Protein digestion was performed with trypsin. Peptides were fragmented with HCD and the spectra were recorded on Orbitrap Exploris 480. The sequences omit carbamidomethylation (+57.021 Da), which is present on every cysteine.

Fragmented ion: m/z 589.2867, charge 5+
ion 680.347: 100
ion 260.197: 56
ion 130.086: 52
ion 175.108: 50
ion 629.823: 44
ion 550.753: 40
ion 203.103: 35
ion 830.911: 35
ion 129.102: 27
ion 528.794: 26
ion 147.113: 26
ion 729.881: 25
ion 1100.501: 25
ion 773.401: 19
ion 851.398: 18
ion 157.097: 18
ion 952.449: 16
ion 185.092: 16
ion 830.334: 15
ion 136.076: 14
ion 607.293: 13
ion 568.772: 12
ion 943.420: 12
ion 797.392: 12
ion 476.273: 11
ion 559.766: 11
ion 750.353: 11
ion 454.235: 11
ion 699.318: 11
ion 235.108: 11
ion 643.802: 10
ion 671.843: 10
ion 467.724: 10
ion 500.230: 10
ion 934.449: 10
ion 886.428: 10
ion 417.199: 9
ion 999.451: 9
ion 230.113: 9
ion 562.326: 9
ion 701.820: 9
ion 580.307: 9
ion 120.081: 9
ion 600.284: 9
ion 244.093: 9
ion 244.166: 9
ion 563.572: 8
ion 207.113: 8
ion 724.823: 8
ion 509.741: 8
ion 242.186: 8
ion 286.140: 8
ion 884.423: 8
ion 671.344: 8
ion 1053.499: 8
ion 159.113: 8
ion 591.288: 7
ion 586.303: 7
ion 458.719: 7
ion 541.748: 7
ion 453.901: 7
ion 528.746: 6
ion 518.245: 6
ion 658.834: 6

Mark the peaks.
129.102 y1-H2O+, 130.086 y1-NH3+, 136.076 immonium Y, 147.113 y1+, 175.108 a2+, 185.092 b2-H2O+, 203.103 b2+, 230.113 int(TQ), 242.186 y2-H2O+, 244.093 int(QD), 260.197 y2+, 286.140 b3-H2O+, 417.199 b7-H2O++, 453.901 y12+++, 454.235 y12+++ isotope, 467.724 b8-H2O++, 476.273 y4+, 518.245 b9-H2O++, 528.794 y9++, 568.772 b10-H2O++, 586.303 y10++, 629.823 y11++, 671.344 y12-H2O++, 671.843 y12-H2O++ isotope, 680.347 y12++, 699.318 b12++, 729.881 y13++, 773.401 y14++, 830.911 y15++, 851.398 b7+, 886.428 y16-NH3++, 952.449 b8+, 1053.499 b9+

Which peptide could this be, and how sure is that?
{"TTTNNRYTTTQDSVTSDTRSHVTDIK": 0.99}

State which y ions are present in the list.
y1, y2, y4, y9, y10, y11, y12, y13, y14 and y15.

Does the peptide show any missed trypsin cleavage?
2 in total, after R6 and R19.

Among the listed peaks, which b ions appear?
b2, b7, b8, b9 and b12.

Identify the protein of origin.
Titin isoform X1 (LOC113495447, A0A7E5VNR1), residues 715 to 740.